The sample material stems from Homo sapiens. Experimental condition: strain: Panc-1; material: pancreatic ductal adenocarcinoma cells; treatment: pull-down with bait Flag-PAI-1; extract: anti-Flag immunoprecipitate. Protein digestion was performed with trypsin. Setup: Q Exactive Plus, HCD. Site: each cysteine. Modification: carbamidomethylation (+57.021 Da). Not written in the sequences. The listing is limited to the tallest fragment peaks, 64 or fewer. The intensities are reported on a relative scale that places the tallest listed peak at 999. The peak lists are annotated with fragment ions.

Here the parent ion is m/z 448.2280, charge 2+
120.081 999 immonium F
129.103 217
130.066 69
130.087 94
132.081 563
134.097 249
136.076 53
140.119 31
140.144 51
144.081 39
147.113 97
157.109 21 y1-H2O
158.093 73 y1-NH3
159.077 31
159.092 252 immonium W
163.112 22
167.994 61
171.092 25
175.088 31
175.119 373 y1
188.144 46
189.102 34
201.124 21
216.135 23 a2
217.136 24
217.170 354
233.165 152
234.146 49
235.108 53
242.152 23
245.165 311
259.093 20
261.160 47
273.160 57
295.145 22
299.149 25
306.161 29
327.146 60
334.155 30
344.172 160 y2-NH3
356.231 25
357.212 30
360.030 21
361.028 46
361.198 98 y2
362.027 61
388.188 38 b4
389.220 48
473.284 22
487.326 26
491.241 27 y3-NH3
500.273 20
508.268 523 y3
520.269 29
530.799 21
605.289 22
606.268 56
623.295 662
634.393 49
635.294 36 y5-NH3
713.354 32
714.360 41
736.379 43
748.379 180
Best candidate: KDSGFWR
Confidence: 75%
Neutral mass: 894.441 Da